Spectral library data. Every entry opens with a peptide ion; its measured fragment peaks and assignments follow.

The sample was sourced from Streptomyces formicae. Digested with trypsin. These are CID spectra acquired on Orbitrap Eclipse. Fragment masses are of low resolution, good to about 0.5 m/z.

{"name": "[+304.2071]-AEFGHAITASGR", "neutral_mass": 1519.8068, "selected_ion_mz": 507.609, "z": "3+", "peak_list": [[209.0, 1], [319.1, 3, "y3"], [323.2, 2], [342.1, 2], [376.2, 6, "b1"], [390.2, 10, "y4"], [391.0, 1, "y4 isotope"], [406.7, 17, "y8^2+"], [407.2, 5], [409.7, 33], [410.2, 8], [423.7, 85, "b5^2+"], [424.3, 20], [445.3, 8], [450.2, 5], [451.3, 9], [458.6, 6], [459.2, 100, "b6^2+"], [459.7, 26], [472.2, 5], [472.6, 6], [477.2, 4, "a2"], [481.2, 17], [491.2, 46, "y5"], [492.2, 11, "y5 isotope"], [496.0, 5], [498.7, 5], [500.3, 3], [501.7, 28, "p-H2O^3+"], [515.8, 8, "b7^2+"], [516.3, 2], [527.1, 2], [535.7, 2], [557.2, 7], [557.7, 2], [566.2, 7], [566.8, 2], [580.3, 2], [592.8, 4], [593.4, 1], [601.8, 1], [604.3, 55, "y6"], [605.3, 12, "y6 isotope"], [636.4, 2], [645.3, 2, "b10^2+"], [646.2, 2], [652.3, 5, "b3"], [657.4, 1], [673.7, 2], [675.4, 47, "y7"], [676.3, 13, "y7 isotope"], [680.3, 2], [680.8, 5], [681.4, 4, "a4"], [681.9, 1], [682.3, 3], [682.8, 5], [683.3, 5], [683.9, 5], [708.4, 1], [709.4, 27, "b4"], [710.4, 6, "b4 isotope"], [739.7, 1], [812.4, 2, "y8"]]}
Confidence in the match: 99%

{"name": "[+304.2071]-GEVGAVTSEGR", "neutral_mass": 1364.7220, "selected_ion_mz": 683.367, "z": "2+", "peak_list": [[230.2, 2], [232.1, 4, "y2"], [304.2, 2], [305.2, 45], [306.2, 2], [451.3, 2], [459.8, 2], [463.3, 2], [487.2, 2], [488.2, 2], [491.3, 9, "b2"], [548.4, 9], [549.3, 8], [565.4, 3], [566.4, 100], [590.4, 7, "b3"], [591.3, 1, "b3 isotope"], [630.8, 2], [637.3, 2], [646.2, 2], [647.4, 3, "b4"], [648.4, 10, "y6"], [650.3, 2], [652.9, 2], [661.4, 8], [662.3, 2], [663.4, 4], [664.3, 2], [665.4, 23], [666.5, 2], [668.4, 2], [671.4, 2], [674.3, 16, "p-H2O^2+"], [674.8, 6], [718.4, 6, "b5"], [719.5, 2], [776.3, 8, "y8"], [817.4, 11, "b6"], [818.3, 5, "b6 isotope"], [875.4, 7, "y9"], [878.5, 2], [879.5, 3], [918.5, 5, "b7"], [950.5, 2], [1004.5, 3, "y10"], [1005.6, 2], [1021.6, 3], [1116.6, 2, "b9-H2O"], [1134.6, 14, "b9"], [1135.6, 2, "b9 isotope"], [1136.5, 7], [1191.6, 4, "b10"], [1192.6, 2, "b10 isotope"], [1204.6, 6], [1205.6, 23], [1206.6, 7], [1207.6, 11], [1208.2, 2], [1208.6, 31], [1209.6, 21], [1210.6, 14], [1211.6, 15], [1212.7, 1], [1236.6, 2]]}
Confidence in the match: 99%